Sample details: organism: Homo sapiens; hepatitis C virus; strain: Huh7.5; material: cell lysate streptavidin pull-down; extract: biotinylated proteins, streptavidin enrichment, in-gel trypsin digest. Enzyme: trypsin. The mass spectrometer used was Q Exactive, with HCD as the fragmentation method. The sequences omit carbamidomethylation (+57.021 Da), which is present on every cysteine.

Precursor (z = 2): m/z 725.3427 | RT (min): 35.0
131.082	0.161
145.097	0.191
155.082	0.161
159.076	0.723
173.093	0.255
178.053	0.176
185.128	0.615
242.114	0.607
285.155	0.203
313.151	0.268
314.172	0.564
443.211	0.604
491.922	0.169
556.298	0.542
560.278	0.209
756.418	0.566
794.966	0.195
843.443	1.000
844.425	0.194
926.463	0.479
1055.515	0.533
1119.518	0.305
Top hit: TGTAEM(ox)SSILEER(+10)
Posterior probability: 99%
Modifications: oxidation on M6 and a heavy SILAC label on R13
Mass error: +1.1 ppm
Matched intensity: 75%
Backbone bonds with an ion: 8 of 12
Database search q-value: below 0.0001
From protein: ATP synthase F(1) complex subunit alpha, mitochondrial (ATP5F1A, P25705)
Residues: 46-58
Measured neutral mass: 1448.671 Da
Peak identities: {"a2": 131.082, "int(TA-CO)": 145.097, "int(TA-H2O)": 155.082, "b2": 159.076, "int(TA)": 173.093, "y1": 185.128, "b3-H2O": 242.114, "b4-H2O": 313.151, "y2": 314.172, "y3": 443.211, "y4": 556.298, "y6": 756.418, "y7": 843.443, "y9": 1119.518}